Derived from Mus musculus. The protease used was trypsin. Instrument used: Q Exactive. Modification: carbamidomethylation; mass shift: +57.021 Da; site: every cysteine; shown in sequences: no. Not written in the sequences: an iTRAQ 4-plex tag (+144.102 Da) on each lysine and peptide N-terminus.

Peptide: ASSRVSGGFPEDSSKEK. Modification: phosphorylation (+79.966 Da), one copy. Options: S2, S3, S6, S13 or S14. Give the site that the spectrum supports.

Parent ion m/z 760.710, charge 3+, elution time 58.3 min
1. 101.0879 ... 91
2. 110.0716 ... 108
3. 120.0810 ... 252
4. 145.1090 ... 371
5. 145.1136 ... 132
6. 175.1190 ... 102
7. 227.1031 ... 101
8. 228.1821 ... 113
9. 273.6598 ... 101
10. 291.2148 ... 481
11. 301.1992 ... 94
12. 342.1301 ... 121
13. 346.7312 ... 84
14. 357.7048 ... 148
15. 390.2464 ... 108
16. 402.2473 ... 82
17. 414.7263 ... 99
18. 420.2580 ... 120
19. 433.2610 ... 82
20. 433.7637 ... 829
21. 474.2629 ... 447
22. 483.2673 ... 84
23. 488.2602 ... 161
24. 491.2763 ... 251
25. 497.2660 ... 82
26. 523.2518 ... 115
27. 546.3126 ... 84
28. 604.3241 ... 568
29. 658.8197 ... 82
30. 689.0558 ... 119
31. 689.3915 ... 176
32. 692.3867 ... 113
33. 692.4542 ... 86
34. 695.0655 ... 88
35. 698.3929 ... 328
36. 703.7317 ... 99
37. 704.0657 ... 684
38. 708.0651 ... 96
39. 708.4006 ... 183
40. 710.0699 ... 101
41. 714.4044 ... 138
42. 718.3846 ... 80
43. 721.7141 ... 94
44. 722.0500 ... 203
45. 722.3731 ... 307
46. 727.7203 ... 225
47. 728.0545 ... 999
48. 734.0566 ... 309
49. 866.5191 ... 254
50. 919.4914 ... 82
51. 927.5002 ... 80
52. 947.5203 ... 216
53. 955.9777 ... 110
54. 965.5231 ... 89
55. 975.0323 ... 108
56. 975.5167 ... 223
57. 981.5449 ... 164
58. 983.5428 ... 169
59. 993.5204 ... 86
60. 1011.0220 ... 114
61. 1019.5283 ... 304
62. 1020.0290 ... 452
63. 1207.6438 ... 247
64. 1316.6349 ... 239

The modification is placed on S6, which gives ASSRVS[Phospho]GGFPEDSSKEK. The assignment to S6 agrees with b4++ at 273.6598 and b4 at 546.3126, while the assignment to S3 does not. b4++ at 273.6598 and b4 at 546.3126 can be matched with the modification on S6, but not with it on S2. A fit to y5++ at 433.7637, y8++ at 604.3241 and y5 at 866.5191 is obtained with S6 and not with S13.

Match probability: 98%
Ion assignments: 728.05 precursor-H3PO4+++, 433.76 y5++, 604.32 y8++, 291.21 y1, 145.11 intact tag, 866.52 y5, 120.08 F immonium, 491.28 y6++, 1207.64 y8, 1316.63 b12-H3PO4, 975.52 b9-H3PO4, 981.54 y6, 488.26 b9-H3PO4++, 357.70 b6-H3PO4++, 714.40 b6-H3PO4, 342.13 internal PED, 420.26 y2, 390.25 y4++, 273.66 b4++, 227.10 internal PE, 414.73 b8-H3PO4++, 692.45 y3, 346.73 y3++, 546.31 b4, 658.82 b12-H3PO4++, 402.25 y2-H2O